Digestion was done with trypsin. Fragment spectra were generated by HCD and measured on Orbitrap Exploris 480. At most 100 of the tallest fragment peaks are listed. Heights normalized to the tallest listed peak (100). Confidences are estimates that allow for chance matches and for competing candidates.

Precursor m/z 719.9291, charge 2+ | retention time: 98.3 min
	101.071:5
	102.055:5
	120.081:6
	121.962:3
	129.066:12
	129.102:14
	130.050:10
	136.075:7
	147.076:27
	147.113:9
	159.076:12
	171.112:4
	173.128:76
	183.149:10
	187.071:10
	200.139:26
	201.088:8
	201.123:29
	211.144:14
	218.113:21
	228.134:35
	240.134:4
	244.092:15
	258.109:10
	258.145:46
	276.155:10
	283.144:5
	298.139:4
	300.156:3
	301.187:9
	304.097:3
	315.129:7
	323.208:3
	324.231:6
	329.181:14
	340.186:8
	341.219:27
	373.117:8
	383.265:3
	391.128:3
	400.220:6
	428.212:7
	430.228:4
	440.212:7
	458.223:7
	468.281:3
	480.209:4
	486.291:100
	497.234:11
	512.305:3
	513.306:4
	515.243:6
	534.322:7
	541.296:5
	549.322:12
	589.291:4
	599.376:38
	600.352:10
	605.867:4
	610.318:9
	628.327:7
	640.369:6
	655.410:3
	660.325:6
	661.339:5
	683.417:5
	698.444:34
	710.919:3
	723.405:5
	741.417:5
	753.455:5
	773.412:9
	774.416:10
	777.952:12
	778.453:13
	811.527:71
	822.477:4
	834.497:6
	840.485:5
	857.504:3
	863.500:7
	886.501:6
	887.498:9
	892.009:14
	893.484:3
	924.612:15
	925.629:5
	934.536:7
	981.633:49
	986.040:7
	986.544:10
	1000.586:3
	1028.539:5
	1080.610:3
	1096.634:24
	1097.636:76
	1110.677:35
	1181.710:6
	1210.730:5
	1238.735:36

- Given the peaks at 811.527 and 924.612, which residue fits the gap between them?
  Gap of 113.085 observed, consistent with residue mass 113.084 for leucine or isoleucine (L/I).

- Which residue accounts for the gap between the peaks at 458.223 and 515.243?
  The gap is 57.020, which matches glycine (G), residue mass 57.021.

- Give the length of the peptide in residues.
  It has 14 residues.

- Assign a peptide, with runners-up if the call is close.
  SLGAEGILVLPIEK (confidence 0.99)

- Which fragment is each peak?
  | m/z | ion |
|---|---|
| 101.071 | internal GA-28 |
| 102.055 | Imm-E |
| 129.066 | internal GA |
| 129.102 | y(1)-18 |
| 147.113 | y(1) |
| 159.076 | internal EG-28 |
| 171.112 | internal LG |
| 173.128 | a(2) |
| 183.149 | internal LP-28 |
| 187.071 | internal EG |
| 201.088 | internal AE |
| 201.123 | b(2) |
| 211.144 | internal LP |
| 240.134 | b(3)-18 |
| 258.109 | internal GAE |
| 258.145 | b(3) |
| 276.155 | y(2) |
| 300.156 | internal EGI |
| 301.187 | a(4) |
| 315.129 | internal GAEG |
| 329.181 | b(4) |
| 340.186 | internal PIE |
| 383.265 | internal GILV |
| 430.228 | a(5) |
| 440.212 | b(5)-18 |
| 458.223 | b(5) |
| 468.281 | y(4)-18 |
| 486.291 | y(4) |
| 497.234 | b(6)-18 |
| 515.243 | b(6) |
| 599.376 | y(5) |
| 610.318 | b(7)-18 |
| 628.327 | b(7) |
| 698.444 | y(6) |
| 710.919 | parent-18^2 |
| 723.405 | b(8)-18 |
| 741.417 | b(8) |
| 811.527 | y(7) |
| 822.477 | b(9)-18 |
| 840.485 | b(9) |
| 924.612 | y(8) |
| 981.633 | y(9) |
| 1110.677 | y(10) |
| 1181.710 | y(11) |
| 1238.735 | y(12) |
Likely interfering peptide: NLLPLIIANGGVDK, charge 2, m/z 718.93; its peaks: b(2) 228.134, b(3) 341.219, y(6) 589.291, y(8) 773.412, y(9) 886.501, y(11) 1096.634